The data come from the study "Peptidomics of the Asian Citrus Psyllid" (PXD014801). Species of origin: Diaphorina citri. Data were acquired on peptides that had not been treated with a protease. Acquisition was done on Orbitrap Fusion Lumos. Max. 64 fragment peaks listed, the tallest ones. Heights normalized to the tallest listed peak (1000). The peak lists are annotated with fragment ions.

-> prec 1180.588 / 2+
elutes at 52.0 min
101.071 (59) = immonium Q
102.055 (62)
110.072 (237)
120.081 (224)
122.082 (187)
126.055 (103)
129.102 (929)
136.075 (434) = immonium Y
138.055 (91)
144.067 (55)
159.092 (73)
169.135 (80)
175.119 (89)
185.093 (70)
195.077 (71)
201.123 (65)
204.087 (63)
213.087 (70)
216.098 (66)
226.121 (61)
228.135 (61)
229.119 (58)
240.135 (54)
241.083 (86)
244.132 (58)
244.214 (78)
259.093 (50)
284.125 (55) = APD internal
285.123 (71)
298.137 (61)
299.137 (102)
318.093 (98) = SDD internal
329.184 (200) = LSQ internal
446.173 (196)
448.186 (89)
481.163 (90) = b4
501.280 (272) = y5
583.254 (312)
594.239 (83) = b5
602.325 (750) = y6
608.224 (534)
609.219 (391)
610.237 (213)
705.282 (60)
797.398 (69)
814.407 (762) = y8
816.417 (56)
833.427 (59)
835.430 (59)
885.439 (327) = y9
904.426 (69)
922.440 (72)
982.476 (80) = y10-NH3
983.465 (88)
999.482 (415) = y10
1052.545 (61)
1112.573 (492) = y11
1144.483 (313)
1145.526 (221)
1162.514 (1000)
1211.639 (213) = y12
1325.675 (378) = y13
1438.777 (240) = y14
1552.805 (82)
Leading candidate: YSDDLSQLLNVLNAPDTPTGRA
Posterior probability: 0.99
Molecular formula: C101H162N28O37
Bonds covered: 11 of 21
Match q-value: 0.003
Stretches of unproven order: Y1-D4, S6-L8, P15-D16, P18-A22